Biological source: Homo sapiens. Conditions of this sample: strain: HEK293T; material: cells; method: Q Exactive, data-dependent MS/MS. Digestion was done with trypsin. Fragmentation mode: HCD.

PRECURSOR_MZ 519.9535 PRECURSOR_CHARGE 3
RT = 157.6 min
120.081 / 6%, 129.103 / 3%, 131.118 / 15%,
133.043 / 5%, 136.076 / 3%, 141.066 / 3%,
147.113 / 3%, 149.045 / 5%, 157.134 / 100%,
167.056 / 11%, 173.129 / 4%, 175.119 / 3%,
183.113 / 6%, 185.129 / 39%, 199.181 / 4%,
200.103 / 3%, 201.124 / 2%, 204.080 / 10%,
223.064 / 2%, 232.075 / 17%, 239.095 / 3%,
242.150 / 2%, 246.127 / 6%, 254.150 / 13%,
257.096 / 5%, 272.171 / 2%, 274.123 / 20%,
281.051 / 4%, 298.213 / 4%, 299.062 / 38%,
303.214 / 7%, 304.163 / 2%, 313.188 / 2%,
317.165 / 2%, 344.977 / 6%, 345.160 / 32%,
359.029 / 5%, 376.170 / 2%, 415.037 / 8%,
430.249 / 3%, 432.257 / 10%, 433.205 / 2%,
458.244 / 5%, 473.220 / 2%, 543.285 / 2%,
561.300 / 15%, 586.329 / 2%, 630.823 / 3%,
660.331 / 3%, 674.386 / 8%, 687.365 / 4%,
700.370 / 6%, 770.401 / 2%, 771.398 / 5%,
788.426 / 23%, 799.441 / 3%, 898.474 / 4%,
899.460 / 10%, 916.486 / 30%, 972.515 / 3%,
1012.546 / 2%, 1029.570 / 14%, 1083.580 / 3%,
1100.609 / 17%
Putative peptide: AILC[Carbamidomethyl]AIQNLEERK (99%)
PTMs: carbamidomethylation on C4 | Theoretical neutral mass: 1556.8345 Da | Mass error: +2.7 ppm | Cleavages seen: 11 of 12 | Protein: Midasin (MDN1, Q9NU22) | Protein positions: 4514-4526 | Organism: Homo sapiens
Peak identities:
- 129.103: y1-18
- 133.043: imm. C(cam)
- 147.113: y1
- 157.134: a2
- 185.129: b2
- 204.080: int(C[Carbamidomethyl]A-28)
- 232.075: int(C[Carbamidomethyl]A)
- 242.150: int(IQ)
- 246.127: int(LC[Carbamidomethyl]-28)
- 274.123: int(LC[Carbamidomethyl])
- 298.213: b3
- 303.214: y2
- 313.188: int(AIQ)
- 345.160: int(LC[Carbamidomethyl]A)
- 430.249: a4
- 432.257: y3
- 458.244: b4
- 473.220: int(C[Carbamidomethyl]AIQ)
- 543.285: y4-18
- 561.300: y4
- 630.823: y10^2
- 674.386: y5
- 687.365: y11^2
- 771.398: y6-17
- 788.426: y6
- 898.474: y7-18
- 899.460: y7-17
- 916.486: y7
- 1012.546: y8-17
- 1029.570: y8
- 1083.580: y9-17
- 1100.609: y9